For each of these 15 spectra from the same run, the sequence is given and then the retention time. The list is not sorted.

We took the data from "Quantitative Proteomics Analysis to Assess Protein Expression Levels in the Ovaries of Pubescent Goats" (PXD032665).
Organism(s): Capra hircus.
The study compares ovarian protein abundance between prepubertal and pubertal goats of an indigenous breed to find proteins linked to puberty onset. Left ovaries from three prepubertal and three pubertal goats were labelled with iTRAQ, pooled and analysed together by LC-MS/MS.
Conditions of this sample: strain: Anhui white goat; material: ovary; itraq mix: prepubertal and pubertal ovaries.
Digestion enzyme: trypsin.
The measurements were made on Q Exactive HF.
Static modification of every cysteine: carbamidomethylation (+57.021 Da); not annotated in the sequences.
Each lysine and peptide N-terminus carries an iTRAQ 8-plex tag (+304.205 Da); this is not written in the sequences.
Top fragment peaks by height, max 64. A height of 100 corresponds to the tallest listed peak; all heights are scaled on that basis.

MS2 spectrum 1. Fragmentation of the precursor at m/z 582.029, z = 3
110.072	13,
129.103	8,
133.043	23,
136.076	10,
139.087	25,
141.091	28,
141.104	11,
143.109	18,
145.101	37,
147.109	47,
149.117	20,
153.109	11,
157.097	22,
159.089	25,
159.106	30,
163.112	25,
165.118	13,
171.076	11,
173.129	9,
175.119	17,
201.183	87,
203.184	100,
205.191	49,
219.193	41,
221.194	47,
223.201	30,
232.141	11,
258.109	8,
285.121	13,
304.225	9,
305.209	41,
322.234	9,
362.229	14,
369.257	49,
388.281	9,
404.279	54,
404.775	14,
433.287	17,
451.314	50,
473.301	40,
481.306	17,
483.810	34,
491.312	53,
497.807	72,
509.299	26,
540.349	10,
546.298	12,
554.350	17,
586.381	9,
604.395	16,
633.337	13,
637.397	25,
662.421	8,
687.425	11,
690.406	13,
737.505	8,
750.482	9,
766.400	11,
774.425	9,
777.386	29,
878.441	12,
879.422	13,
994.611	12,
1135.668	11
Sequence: KAGEIWK (confident)
What each peak is:
451.314 → y1
637.397 → y2
750.482 → y3
737.505 → b1
369.257 → b1++
404.775 → b2++
433.287 → b3++
994.611 → b4
497.807 → b4++
554.350 → b5++
159.089 → Imm-W
305.209 → cleaved tag
Retention time: 31.9 min

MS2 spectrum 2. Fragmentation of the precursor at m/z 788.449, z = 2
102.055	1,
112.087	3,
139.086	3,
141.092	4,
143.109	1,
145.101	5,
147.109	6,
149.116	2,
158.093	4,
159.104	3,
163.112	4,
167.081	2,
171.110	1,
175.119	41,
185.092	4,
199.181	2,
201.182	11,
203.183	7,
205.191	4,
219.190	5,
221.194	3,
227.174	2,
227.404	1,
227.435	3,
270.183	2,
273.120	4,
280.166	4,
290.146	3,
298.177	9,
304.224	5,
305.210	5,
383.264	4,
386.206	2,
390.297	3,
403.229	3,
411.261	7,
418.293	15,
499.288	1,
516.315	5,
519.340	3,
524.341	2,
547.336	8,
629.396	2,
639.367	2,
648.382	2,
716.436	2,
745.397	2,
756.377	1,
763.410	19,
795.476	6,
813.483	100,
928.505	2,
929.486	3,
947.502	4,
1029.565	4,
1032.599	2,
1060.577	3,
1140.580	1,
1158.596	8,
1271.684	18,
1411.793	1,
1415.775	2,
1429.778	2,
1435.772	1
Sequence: LETDPSIIIDR (confident)
What each peak is:
175.119 → y1
290.146 → y2
403.229 → y3
516.315 → y4
629.396 → y5
716.436 → y6
813.483 → y7
928.505 → y8
1029.565 → y9
1158.596 → y10
418.293 → b1
547.336 → b2
648.382 → b3
763.410 → b4
947.502 → b6
1060.577 → b7
158.093 → y1-NH3
273.120 → y2-NH3
386.206 → y3-NH3
499.288 → y4-NH3
795.476 → y7-H2O
1140.580 → y10-H2O
745.397 → b4-H2O
929.486 → b6-H2O
390.297 → a1
519.340 → a2
167.081 → int(PS-H2O)
185.092 → int(PS)
199.181 → int(II-CO)
227.174 → int(II)
280.166 → int(PSI-H2O)
298.177 → int(PSI)
411.261 → int(PSII)
524.341 → int(PSIII)
639.367 → int(PSIIID)
102.055 → Imm-E
112.087 → Imm-R-NH3
305.210 → cleaved tag
Retention time: 45.8 min

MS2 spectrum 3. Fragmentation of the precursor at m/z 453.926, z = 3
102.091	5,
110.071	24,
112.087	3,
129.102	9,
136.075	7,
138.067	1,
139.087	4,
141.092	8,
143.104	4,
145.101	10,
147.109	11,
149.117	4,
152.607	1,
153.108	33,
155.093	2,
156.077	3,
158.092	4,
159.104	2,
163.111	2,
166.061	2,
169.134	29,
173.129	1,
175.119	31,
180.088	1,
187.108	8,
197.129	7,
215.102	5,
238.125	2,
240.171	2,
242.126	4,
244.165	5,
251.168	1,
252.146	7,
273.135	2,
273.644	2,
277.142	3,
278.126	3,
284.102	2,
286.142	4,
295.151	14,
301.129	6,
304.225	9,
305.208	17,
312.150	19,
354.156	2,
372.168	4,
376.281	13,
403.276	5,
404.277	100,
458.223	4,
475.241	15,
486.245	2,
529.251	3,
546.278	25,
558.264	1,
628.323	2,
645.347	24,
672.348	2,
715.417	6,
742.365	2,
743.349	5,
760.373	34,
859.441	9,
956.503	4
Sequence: VPVDVAYHR (confident)
What each peak is:
175.119 → y1
475.241 → y3
238.125 → y3++
546.278 → y4
273.644 → y4++
645.347 → y5
760.373 → y6
859.441 → y7
956.503 → y8
404.277 → b1
158.092 → y1-NH3
295.151 → y2-NH3
529.251 → y4-NH3
628.323 → y5-NH3
742.365 → y6-H2O
743.349 → y6-NH3
376.281 → a1
169.134 → int(PV-CO)
187.108 → int(VD-CO)
197.129 → int(PV)
215.102 → int(VD)
273.135 → int(YH-CO)
286.142 → int(DVA)
301.129 → int(YH)
372.168 → int(AYH)
110.071 → Imm-H
112.087 → Imm-R-NH3
136.075 → Imm-Y
Retention time: 32.2 min

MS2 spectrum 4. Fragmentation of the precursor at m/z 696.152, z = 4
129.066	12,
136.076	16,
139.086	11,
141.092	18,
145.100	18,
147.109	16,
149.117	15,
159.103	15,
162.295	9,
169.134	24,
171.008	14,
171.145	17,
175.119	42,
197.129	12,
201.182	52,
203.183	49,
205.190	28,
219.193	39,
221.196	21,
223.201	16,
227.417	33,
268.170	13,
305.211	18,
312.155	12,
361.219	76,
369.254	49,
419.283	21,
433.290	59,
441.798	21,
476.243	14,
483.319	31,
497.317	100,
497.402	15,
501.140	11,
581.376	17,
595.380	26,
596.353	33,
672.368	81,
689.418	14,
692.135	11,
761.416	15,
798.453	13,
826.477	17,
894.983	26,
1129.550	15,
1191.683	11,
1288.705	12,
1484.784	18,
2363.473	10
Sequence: KQQPVAGSADSKPVDVSR (confident)
What each peak is:
175.119 → y1
361.219 → y3
476.243 → y4
672.368 → y6
1191.683 → y8
596.353 → y8++
761.416 → y12++
894.983 → y15++
369.254 → b1++
433.290 → b2++
497.317 → b3++
595.380 → b5++
1288.705 → y9-H2O
129.066 → int(AG)
169.134 → int(PV-CO)
197.129 → int(PV)
312.155 → int(PVD)
305.211 → cleaved tag
Retention time: 26.6 min

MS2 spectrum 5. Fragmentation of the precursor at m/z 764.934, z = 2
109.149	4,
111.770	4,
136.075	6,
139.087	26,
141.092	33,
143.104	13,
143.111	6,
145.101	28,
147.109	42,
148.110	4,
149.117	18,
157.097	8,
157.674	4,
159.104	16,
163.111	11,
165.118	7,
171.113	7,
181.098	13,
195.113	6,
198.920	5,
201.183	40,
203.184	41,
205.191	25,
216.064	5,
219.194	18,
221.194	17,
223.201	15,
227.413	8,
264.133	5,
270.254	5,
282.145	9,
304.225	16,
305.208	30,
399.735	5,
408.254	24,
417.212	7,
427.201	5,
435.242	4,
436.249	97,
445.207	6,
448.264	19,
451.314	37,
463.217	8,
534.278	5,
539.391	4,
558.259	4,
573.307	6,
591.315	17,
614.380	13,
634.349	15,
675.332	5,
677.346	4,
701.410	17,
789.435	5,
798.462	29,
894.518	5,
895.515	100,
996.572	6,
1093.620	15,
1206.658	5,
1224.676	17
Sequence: MPTPPSYK (confident)
What each peak is:
451.314 → y1
614.380 → y2
701.410 → y3
798.462 → y4
399.735 → y4++
895.515 → y5
448.264 → y5++
996.572 → y6
1093.620 → y7
436.249 → b1
634.349 → b3
408.254 → a1
264.133 → int(PPS-H2O)
282.145 → int(PPS)
445.207 → int(PPSY)
136.075 → Imm-Y
305.208 → cleaved tag
Retention time: 34.2 min

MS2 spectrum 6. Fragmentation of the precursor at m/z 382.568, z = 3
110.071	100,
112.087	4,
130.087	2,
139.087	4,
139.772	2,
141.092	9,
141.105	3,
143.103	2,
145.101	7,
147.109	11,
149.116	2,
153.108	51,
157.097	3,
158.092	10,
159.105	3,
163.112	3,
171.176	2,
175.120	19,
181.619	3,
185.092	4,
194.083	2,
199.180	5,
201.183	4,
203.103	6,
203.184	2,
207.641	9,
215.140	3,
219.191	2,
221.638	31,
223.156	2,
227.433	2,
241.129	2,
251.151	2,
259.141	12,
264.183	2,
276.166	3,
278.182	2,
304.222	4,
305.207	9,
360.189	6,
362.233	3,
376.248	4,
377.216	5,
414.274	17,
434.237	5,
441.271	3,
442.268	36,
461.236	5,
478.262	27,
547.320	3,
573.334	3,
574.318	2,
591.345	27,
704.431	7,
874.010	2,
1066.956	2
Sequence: HIITTTR (confident)
What each peak is:
175.120 → y1
276.166 → y2
377.216 → y3
478.262 → y4
591.345 → y5
704.431 → y6
442.268 → b1
221.638 → b1++
278.182 → b2++
158.092 → y1-NH3
259.141 → y2-NH3
360.189 → y3-NH3
461.236 → y4-NH3
573.334 → y5-H2O
574.318 → y5-NH3
376.248 → b4-H2O++
414.274 → a1
185.092 → int(TT-H2O)
203.103 → int(TT)
215.140 → int(IT)
110.071 → Imm-H
112.087 → Imm-R-NH3
Retention time: 22.5 min

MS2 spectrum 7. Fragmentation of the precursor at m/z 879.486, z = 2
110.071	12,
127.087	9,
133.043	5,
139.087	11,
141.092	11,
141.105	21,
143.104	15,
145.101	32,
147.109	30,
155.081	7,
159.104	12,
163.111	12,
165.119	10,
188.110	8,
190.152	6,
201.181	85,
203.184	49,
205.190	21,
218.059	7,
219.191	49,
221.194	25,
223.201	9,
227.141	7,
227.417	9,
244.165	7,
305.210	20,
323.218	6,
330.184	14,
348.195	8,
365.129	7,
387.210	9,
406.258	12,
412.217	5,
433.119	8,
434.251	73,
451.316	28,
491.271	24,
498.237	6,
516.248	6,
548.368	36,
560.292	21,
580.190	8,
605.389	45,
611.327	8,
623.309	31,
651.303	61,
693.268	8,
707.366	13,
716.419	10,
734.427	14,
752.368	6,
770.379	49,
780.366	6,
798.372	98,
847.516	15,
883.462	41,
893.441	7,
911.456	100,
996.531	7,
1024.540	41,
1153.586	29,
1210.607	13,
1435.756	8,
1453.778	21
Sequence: EGCFLLEGPK (confident)
What each peak is:
451.316 → y1
548.368 → y2
605.389 → y3
734.427 → y4
847.516 → y5
434.251 → b1
491.271 → b2
651.303 → b3
798.372 → b4
911.456 → b5
1024.540 → b6
1153.586 → b7
1210.607 → b8
716.419 → y4-H2O
780.366 → b4-H2O
893.441 → b5-H2O
406.258 → a1
623.309 → a3
770.379 → a4
883.462 → a5
127.087 → int(GP-CO)
155.081 → int(GP)
218.059 → int(GC)
365.129 → int(GCF)
133.043 → Imm-C(cam)
305.210 → cleaved tag
Retention time: 42.5 min

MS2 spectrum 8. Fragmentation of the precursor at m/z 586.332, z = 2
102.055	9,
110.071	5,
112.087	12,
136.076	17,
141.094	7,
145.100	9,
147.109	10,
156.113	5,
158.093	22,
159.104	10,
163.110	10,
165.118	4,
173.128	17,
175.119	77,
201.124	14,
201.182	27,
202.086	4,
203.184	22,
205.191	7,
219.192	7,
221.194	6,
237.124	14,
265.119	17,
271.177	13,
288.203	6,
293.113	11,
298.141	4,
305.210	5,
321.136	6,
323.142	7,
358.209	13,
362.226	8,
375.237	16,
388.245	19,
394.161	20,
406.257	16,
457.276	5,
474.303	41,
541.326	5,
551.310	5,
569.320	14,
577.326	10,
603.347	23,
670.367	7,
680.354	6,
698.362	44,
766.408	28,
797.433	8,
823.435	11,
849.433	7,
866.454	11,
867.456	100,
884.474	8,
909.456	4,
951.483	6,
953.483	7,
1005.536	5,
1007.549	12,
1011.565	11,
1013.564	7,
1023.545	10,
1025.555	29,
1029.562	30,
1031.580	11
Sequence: TYEVSLR (confident)
What each peak is:
175.119 → y1
288.203 → y2
375.237 → y3
474.303 → y4
603.347 → y5
766.408 → y6
406.257 → b1
569.320 → b2
698.362 → b3
797.433 → b4
884.474 → b5
158.093 → y1-NH3
271.177 → y2-NH3
358.209 → y3-NH3
457.276 → y4-NH3
551.310 → b2-H2O
680.354 → b3-H2O
866.454 → b5-H2O
541.326 → a2
670.367 → a3
577.326 → prec-H2O++
173.128 → int(SL-CO)
201.124 → int(SL)
265.119 → int(YE-CO)
293.113 → int(YE)
102.055 → Imm-E
112.087 → Imm-R-NH3
136.076 → Imm-Y
305.210 → cleaved tag
Retention time: 32.7 min

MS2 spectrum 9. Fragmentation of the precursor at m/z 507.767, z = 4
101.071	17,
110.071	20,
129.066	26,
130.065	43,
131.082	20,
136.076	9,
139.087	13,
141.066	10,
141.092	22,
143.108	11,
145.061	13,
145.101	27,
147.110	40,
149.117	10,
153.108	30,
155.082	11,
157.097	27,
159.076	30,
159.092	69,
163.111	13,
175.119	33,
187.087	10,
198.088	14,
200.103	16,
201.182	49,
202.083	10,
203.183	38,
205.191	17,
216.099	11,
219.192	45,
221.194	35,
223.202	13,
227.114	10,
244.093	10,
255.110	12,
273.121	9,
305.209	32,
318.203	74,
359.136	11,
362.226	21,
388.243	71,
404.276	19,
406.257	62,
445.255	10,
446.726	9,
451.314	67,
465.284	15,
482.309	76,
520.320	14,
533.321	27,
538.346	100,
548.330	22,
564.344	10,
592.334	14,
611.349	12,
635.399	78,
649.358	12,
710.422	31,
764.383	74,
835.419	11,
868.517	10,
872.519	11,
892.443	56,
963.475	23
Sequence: TWGDAGAASGGGTPSK (confident)
What each peak is:
451.314 → y1
538.346 → y2
635.399 → y3
318.203 → y3++
406.257 → b1
592.334 → b2
649.358 → b3
764.383 → b4
835.419 → b5
892.443 → b6
963.475 → b7
445.255 → y7-H2O++
564.344 → a2
200.103 → int(AGA)
202.083 → int(SGG)
244.093 → int(GDA)
159.092 → Imm-W
305.209 → cleaved tag
Retention time: 30.4 min

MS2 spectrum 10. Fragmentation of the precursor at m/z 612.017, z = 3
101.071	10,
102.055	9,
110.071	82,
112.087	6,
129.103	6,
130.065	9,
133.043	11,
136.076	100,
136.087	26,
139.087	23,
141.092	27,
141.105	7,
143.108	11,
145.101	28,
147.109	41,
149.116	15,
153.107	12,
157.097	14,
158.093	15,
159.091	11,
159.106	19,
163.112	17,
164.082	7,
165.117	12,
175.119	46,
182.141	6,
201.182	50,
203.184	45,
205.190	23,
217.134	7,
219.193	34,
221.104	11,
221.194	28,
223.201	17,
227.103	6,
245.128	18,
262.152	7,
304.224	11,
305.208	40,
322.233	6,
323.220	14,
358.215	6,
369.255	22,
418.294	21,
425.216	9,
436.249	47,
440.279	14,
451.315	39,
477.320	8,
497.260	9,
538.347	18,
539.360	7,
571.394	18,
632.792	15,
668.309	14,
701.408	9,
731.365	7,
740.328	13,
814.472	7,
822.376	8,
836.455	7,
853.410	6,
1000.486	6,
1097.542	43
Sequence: KPFIWEYSR (confident)
What each peak is:
175.119 → y1
262.152 → y2
425.216 → y3
740.328 → y5
853.410 → y6
1000.486 → y7
1097.542 → y8
369.255 → b1++
158.093 → y1-NH3
245.128 → y2-NH3
539.360 → b4-NH3++
358.215 → int(PFI)
102.055 → Imm-E
112.087 → Imm-R-NH3
136.076 → Imm-Y
159.091 → Imm-W
Retention time: 42.4 min

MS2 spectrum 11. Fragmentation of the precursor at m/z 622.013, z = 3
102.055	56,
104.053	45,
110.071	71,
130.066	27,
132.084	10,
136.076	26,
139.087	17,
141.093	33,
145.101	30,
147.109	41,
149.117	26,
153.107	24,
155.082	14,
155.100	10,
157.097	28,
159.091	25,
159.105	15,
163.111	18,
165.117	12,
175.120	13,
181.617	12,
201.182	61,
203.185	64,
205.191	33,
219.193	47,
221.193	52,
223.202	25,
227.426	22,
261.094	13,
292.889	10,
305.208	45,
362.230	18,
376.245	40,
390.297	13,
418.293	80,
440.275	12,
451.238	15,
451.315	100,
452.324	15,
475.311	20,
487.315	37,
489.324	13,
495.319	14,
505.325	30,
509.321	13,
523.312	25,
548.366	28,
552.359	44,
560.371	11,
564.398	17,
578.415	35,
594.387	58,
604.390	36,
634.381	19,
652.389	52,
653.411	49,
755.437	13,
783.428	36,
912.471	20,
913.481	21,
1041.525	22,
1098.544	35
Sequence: ISFMEEGITTK (confident)
What each peak is:
451.315 → y1
552.359 → y2
653.411 → y3
418.293 → b1
505.325 → b2
652.389 → b3
783.428 → b4
912.471 → b5
1041.525 → b6
1098.544 → b7
487.315 → b2-H2O
634.381 → b3-H2O
390.297 → a1
755.437 → a4
102.055 → Imm-E
104.053 → Imm-M
305.208 → cleaved tag
913.481 → b5 isotope
Retention time: 48.5 min

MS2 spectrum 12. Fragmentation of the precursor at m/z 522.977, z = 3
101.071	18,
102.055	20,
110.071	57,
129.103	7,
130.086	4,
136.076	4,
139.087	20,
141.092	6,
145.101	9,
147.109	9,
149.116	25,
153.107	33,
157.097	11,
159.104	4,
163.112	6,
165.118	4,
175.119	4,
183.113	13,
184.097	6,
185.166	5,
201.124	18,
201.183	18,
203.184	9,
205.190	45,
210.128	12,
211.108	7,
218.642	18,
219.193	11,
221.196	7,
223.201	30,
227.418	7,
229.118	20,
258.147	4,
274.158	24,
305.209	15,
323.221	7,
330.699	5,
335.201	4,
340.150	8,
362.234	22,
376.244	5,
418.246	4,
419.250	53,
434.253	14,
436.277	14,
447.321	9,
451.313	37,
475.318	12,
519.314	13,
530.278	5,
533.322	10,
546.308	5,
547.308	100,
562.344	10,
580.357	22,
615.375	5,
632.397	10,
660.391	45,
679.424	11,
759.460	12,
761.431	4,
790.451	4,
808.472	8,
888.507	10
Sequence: NQLVEVEK (confident)
What each peak is:
451.313 → y1
580.357 → y2
679.424 → y3
808.472 → y4
419.250 → b1
547.308 → b2
660.391 → b3
759.460 → b4
888.507 → b5
562.344 → y2-H2O
790.451 → y4-H2O
530.278 → b2-NH3
519.314 → a2
632.397 → a3
101.071 → Imm-Q
102.055 → Imm-E
305.209 → cleaved tag
Retention time: 33.8 min

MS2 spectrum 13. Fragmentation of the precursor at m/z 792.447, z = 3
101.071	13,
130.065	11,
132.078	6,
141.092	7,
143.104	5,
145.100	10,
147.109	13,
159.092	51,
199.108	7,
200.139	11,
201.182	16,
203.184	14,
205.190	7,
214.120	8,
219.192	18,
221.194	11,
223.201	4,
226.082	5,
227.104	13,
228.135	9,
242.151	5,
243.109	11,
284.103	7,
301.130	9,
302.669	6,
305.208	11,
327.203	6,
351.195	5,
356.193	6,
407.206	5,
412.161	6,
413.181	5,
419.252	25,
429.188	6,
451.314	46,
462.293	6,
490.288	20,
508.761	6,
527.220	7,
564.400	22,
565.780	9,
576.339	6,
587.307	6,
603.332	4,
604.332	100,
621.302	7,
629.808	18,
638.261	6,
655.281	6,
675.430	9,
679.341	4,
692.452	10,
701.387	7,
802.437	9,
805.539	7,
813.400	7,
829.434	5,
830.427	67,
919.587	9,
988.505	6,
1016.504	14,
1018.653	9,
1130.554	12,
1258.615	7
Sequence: NANPEWNQVVNLQIK (confident)
What each peak is:
451.314 → y1
564.400 → y2
692.452 → y3
805.539 → y4
919.587 → y5
1018.653 → y6
419.252 → b1
490.288 → b2
604.332 → b3
701.387 → b4
830.427 → b5
1016.504 → b6
1130.554 → b7
1258.615 → b8
675.430 → y3-NH3
587.307 → b3-NH3
813.400 → b5-NH3
462.293 → a2
576.339 → a3
802.437 → a5
988.505 → a6
199.108 → int(PE-CO)
200.139 → int(QV-CO)
214.120 → int(VN)
227.104 → int(PE)
228.135 → int(QV)
242.151 → int(LQ)
243.109 → int(NQ)
301.130 → int(WN)
327.203 → int(QVV)
356.193 → int(NLQ)
413.181 → int(PEW)
429.188 → int(WNQ)
527.220 → int(NPEW)
655.281 → int(PEWNQ)
101.071 → Imm-Q
159.092 → Imm-W
Retention time: 47.9 min

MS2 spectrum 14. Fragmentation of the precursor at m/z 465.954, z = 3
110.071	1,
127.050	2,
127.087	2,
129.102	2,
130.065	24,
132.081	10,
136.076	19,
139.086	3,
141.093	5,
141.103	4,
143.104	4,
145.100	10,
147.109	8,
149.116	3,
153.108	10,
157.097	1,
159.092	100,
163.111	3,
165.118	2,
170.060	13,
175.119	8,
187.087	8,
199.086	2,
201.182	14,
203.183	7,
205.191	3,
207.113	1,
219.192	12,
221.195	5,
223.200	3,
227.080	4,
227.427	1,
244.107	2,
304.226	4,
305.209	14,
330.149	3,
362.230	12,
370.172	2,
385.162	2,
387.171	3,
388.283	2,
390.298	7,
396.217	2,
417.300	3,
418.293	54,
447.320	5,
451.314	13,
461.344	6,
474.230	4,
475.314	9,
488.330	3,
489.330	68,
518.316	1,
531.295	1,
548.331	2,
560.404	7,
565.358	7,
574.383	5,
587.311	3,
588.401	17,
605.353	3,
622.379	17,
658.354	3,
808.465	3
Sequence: LAVWGNK (confident)
What each peak is:
451.314 → y1
565.358 → y2
622.379 → y3
808.465 → y4
418.293 → b1
489.330 → b2
588.401 → b3
548.331 → y2-NH3
605.353 → y3-NH3
396.217 → y4-NH3++
390.298 → a1
461.344 → a2
560.404 → a3
244.107 → int(WG)
159.092 → Imm-W
305.209 → cleaved tag
Retention time: 41.0 min

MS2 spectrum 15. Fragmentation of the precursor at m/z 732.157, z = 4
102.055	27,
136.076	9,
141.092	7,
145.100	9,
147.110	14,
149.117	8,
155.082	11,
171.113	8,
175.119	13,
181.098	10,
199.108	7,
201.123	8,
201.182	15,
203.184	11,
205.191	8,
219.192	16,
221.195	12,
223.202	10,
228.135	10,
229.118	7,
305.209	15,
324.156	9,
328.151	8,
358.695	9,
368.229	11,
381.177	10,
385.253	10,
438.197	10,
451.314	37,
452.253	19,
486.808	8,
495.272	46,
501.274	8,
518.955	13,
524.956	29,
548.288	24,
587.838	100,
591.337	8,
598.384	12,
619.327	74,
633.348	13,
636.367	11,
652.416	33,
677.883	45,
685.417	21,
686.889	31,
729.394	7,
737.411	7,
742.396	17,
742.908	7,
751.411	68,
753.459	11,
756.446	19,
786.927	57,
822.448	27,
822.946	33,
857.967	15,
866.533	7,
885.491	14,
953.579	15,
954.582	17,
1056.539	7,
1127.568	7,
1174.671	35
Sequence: RLSPITSDPTEAAAVGAVEASFK (confident)
What each peak is:
451.314 → y1
598.384 → y2
685.417 → y3
756.446 → y4
885.491 → y5
486.808 → b6++
1174.671 → b8
587.838 → b8++
636.367 → b9++
686.889 → b10++
751.411 → b11++
786.927 → b12++
822.448 → b13++
857.967 → b14++
633.348 → y10-NH3++
677.883 → b10-H2O++
742.396 → b11-H2O++
171.113 → int(AV)
181.098 → int(PT-H2O)
199.108 → int(PT)
201.123 → int(LS)
228.135 → int(AVG)
229.118 → int(VE)
328.151 → int(PTE)
102.055 → Imm-E
822.946 → b13++ isotope
Retention time: 50.6 min